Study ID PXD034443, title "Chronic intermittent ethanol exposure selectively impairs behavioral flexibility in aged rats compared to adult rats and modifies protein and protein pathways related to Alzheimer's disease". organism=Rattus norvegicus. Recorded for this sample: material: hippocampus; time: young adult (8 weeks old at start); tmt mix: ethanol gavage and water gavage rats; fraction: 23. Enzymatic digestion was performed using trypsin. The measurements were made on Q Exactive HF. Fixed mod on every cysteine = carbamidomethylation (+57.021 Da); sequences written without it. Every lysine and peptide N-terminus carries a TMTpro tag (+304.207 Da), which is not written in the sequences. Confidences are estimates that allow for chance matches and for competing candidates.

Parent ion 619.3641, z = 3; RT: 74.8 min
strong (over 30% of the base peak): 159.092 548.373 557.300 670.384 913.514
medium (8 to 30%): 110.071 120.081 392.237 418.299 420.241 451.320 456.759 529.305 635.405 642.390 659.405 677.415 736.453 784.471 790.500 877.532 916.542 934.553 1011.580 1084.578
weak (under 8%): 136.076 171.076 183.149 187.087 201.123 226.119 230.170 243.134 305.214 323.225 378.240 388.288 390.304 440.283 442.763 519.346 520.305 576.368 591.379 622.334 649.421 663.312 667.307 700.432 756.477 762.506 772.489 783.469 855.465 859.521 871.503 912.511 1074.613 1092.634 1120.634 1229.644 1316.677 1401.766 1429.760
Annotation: 451.32 is y1, 548.37 is y2, 635.41 is y3, 736.45 is y4, 418.30 is b1, 519.35 is b2, 576.37 is b3, 677.42 is b4, 790.50 is b5, 877.53 is b6, 934.55 is b7, 1120.63 is b8, 659.41 is b4-H2O, 772.49 is b5-H2O, 859.52 is b6-H2O, 916.54 is b7-H2O, 390.30 is a1, 649.42 is a4, 762.51 is a5, 1092.63 is a8, 159.09 is imm W, 305.21 is tag ion
Sequence: LTGTLSGWTSPK (99%)
PTMs: only the fixed ones; Calculated mass: 1855.0700 Da; Matched intensity: 41%; Bond coverage: 11 of 11; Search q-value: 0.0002; Source protein: Aconitate hydratase, mitochondrial (Aco2, Q9ER34); Protein's organism: Rattus norvegicus; Observed mass: 1855.070 Da; Order not fixed by the main ion series: none